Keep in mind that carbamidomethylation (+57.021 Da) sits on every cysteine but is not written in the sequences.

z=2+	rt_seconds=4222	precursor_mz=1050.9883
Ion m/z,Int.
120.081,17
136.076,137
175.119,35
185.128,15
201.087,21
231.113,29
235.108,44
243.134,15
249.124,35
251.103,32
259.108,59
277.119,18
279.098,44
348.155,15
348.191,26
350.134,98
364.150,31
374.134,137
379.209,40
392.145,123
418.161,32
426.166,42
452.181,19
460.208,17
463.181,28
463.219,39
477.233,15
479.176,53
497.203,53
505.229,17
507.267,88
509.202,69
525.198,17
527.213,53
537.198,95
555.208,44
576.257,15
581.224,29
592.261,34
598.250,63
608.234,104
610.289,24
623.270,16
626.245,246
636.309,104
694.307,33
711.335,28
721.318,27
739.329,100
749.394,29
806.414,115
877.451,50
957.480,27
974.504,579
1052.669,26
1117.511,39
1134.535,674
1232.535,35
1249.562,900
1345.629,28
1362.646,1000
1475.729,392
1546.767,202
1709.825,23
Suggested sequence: EFDYAIIDCPAGIEQGFR
Conf.: very strong, 99%
Chemical formula: C94H137N23O30S | Calculated mass: 2099.9622 Da | Backbone bonds with an ion: 15 of 17 | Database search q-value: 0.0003
Fragment assignments:
1362.646,y12
1249.562,y11
1134.535,y10
974.504,y9
1475.729,y13
626.245,b5
1546.767,y14
374.134,b3-H2O
136.076,immonium Y
392.145,b3
806.414,y7
608.234,b5-H2O
636.309,y5
739.329,b6
350.134,DYA internal
537.198,b4-H2O
507.267,y4
598.250,a5
259.108,b2-H2O
527.213,a4
497.203,FDYA internal
877.451,y8
235.108,YA internal
555.208,b4
279.098,DY internal
426.166,FDY internal
379.209,y3
463.219,DYAI internal
1117.511,y10-NH3
1232.535,y11-NH3
249.124,a2
175.119,y1
251.103,DY-CO internal
364.150,a3
749.394,y6
711.335,a6
1345.629,y12-NH3
957.480,y9-NH3
721.318,b6-H2O
348.191,YAI internal
1709.825,y15
277.119,b2
120.081,immonium F
185.128,AI internal
243.134,IE internal

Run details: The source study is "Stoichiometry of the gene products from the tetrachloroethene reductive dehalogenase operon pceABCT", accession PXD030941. Enzyme used for proteolysis: trypsin. The mass spectrometer used for acquisition was Orbitrap Exploris 480.